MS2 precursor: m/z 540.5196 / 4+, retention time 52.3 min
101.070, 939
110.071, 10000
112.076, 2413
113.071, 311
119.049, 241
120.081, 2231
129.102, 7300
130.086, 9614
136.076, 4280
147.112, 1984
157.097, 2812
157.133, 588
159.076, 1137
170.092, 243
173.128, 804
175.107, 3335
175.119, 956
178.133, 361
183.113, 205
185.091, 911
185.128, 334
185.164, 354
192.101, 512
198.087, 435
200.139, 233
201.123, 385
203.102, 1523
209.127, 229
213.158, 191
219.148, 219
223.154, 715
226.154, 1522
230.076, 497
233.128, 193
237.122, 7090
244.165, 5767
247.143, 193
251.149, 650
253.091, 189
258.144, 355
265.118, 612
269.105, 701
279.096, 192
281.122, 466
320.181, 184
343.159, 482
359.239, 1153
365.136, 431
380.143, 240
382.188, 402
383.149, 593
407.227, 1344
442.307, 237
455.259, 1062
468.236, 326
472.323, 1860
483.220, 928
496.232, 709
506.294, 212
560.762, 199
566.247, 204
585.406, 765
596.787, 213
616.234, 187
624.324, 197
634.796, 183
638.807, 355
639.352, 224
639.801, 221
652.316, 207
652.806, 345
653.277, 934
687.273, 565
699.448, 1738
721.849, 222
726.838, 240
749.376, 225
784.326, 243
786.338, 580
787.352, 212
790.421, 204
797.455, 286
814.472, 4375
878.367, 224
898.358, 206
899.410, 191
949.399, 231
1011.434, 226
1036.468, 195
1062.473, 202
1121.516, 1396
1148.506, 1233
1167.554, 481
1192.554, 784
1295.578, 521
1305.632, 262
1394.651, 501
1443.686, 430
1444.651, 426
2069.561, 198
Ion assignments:
y1 +K: 147.112
y2 +P: 244.165
y3 +Y: 407.227
y4 +V: 506.294
y6 +HF: 790.421
y9 +SED: 1121.516
y10 +A: 1192.554
y10²⁺: 596.787
y11 +L: 1305.632
y12²⁺ +H: 721.849
b2 +TT: 203.102
y1-H2O: 129.102
y1-NH3: 130.086
y2-H2O: 226.154
b2-H2O: 185.091
a2: 175.107
int GV: 157.097
int LA-CO: 157.133
int TG: 159.076
int LA: 185.128
int VL-CO: 185.164
int VL: 213.158
int FV-CO: 219.148
int HL-CO: 223.154
int FV: 247.143
int HL: 251.149
int DH: 253.091
int TGV: 258.144
int MH: 269.105
int MHL: 382.188
int NMH: 383.149
int LNMH: 496.232
Imm-H: 110.071
Imm-F: 120.081
Imm-Y: 136.076
Best match: TTGVLNMHLASEDHFVYPK - high, 99%
Modifications: none; Elemental formula: C97H147N25O29S; Theoretical neutral mass: 2158.0517 Da; Precursor mass error: -1.1 ppm; Matched intensity: 60%; Cleavages seen: 10 of 18; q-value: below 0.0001; Stretches of unproven order: G3-M7, S11-D13, H14-F15
Likely co-fragmented peptide: TYDNLIAIR/2 at m/z 539.80, with y1 175.119, b2 265.118, y3 359.239, b3 380.143, y4 472.323, y5 585.406, y6 699.448, y7 814.472

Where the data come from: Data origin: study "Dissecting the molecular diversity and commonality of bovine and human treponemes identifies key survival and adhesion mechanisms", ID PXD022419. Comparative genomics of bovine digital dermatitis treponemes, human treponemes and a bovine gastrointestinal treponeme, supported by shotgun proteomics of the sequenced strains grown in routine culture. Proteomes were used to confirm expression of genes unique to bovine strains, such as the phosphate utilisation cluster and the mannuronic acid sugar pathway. Recorded for this sample: material: cell pellet. Protein cleavage by trypsin. Instrument: Q Exactive.